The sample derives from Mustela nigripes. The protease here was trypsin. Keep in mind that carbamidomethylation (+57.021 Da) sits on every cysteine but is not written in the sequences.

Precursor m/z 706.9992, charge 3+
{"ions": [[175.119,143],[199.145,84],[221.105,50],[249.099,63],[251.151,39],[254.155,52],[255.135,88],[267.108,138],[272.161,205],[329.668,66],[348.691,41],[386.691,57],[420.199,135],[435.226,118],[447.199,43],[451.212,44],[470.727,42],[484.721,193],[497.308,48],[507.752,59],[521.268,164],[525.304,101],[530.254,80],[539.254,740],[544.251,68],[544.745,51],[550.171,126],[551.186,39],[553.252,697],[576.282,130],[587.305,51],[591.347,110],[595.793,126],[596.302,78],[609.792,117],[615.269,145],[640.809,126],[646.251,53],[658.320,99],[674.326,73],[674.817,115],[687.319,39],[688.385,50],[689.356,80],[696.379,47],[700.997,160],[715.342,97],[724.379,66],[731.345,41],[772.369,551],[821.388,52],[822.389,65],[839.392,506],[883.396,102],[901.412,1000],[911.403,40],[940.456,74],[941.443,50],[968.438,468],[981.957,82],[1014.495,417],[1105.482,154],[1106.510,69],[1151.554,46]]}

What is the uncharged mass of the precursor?
2117.976 Da. Working: subtract the proton mass 1.00728 from the m/z, then multiply by 3.

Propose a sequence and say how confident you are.
RPFWHDEHIEGGHSSTAR, almost certain, 99%

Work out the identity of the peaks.
y1 (175.119); y5 (521.268); y6 (658.320); y6(2+) (329.668); y7 (715.342); y8 (772.369); y8(2+) (386.691); y9 (901.412); y9(2+) (451.212); y10 (1014.495); y10(2+) (507.752); y11 (1151.554); y11(2+) (576.282); y12(2+) (640.809); y17(2+) (981.957); b4 (587.305); b5 (724.379); b6 (839.392); b6(2+) (420.199); b7 (968.438); b7(2+) (484.721); b8 (1105.482); b8(2+) (553.252); b9(2+) (609.792); b10(2+) (674.326); b12(2+) (731.345); y9-H2O (883.396); b6-H2O (821.388); b8-H2O(2+) (544.251); b8-NH3(2+) (544.745); prec-H2O(3+) (700.997); internal EH-H2O (249.099); internal HI (251.151); internal EH (267.108)